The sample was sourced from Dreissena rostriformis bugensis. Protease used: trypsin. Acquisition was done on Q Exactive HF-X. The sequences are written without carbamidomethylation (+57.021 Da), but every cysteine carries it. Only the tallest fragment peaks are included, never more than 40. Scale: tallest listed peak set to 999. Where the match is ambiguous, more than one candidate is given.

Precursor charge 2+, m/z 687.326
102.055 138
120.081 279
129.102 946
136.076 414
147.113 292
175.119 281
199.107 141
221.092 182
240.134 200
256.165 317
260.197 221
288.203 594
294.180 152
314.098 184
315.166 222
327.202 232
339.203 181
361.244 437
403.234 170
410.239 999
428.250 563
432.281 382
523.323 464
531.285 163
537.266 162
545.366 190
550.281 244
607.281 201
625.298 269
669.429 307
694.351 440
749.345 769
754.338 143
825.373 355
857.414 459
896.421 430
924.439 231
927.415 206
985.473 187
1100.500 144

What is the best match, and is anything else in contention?
YGEKFPDENFK
Reliability: 0.99

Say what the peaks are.
102.06: immonium E
120.08: immonium F
129.10: y1-18
136.08: immonium Y
147.11: y1
221.09: b2
294.18: y2
315.17: int. GEK
537.27: y4
607.28: b5-18
625.30: b5
749.35: y6
896.42: y7